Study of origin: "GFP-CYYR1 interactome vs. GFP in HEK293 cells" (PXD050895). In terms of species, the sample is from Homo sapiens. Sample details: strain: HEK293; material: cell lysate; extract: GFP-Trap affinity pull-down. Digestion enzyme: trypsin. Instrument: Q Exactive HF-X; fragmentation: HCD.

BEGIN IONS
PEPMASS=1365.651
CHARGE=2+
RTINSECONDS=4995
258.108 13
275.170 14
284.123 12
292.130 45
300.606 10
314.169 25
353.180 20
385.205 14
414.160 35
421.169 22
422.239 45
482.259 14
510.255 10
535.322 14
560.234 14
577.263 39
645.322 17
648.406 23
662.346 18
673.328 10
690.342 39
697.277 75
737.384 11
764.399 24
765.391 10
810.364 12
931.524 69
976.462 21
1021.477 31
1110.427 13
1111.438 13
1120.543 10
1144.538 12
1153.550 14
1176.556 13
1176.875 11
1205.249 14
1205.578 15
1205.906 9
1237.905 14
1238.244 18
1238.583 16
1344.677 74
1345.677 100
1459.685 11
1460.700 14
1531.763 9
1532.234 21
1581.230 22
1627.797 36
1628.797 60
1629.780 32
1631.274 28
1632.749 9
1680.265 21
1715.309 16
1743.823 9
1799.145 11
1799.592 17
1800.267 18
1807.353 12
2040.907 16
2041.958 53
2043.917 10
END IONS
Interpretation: GVYQELPNSDPADPNSDPADLIFQK
Posterior probability: 90%
Modifications: none
Elemental formula: C120H180N30O43
Backbone bonds with an ion: 10 of 24
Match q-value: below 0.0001
Protein: Schlafen family member 11 (SLFN11, Q7Z7L1)
Species: Homo sapiens
Precursor neutral mass: 2729.287 Da
Residues the ladder does not order: G1-E5, P7-D10, P11-A12, P14-D17, P18-D20, Q24-K25
Fragment matches: 275.170: y_2; 422.239: y_3; 535.322: y_4; 648.406: y_5; 931.524: y_8; 1344.677: y_12; 1459.685: y_13; 1627.797: y_15; 577.263: b_5; 690.342: b_6; 560.234: b_5-NH3; 662.346: a_6; 284.123: int(DPA); 414.160: int(PNSD); 421.169: int(YQE); 1345.677: y_12 iso1; 1460.700: y_13 iso1; 1628.797: y_15 iso1